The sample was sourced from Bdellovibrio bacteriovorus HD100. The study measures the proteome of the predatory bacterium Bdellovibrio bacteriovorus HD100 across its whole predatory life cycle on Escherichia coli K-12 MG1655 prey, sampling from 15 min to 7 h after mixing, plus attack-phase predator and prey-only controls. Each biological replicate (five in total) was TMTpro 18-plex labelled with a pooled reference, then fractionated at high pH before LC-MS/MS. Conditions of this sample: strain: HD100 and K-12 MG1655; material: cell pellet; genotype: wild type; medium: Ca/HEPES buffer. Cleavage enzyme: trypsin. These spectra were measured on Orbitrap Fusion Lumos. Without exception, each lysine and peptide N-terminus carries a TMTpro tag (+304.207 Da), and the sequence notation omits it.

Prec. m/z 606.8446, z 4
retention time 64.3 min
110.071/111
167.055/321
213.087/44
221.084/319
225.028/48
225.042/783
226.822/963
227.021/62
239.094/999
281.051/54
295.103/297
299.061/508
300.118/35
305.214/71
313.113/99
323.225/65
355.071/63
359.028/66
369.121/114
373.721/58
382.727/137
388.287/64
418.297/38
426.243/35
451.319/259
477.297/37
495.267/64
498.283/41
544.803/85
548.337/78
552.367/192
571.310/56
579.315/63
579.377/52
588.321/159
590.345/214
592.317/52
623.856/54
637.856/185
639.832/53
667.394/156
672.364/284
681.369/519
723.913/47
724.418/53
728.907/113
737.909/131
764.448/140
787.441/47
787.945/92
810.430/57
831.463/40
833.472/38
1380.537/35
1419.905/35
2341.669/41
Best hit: NLRGDEVSVSLVSPDTK (98%)
Modified residues: only the fixed ones
Formula: C92[13C]14H180N24[15N]4O35
Monoisotopic mass: 2423.3517 Da
Mass error: -1.0 ppm
Explained intensity: 31%
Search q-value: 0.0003
Organism: Bdellovibrio bacteriovorus
Measured neutral mass: 2423.349 Da
Order not fixed by the main ion series: N1-E6
What each peak is: y1 (451.319), y2 (552.367), y3 (667.394), y4 (764.448), y4²⁺ (382.727), y5²⁺ (426.243), b6²⁺ (495.267), b7²⁺ (544.803), b8²⁺ (588.321), b9²⁺ (637.856), b10²⁺ (681.369), b11²⁺ (737.909), b12²⁺ (787.441), y4-H2O²⁺ (373.721), y5-H2O (833.472), b8-H2O²⁺ (579.315), b10-H2O²⁺ (672.364), b11-H2O²⁺ (728.907), int SPD (300.118), cleaved tag (305.214)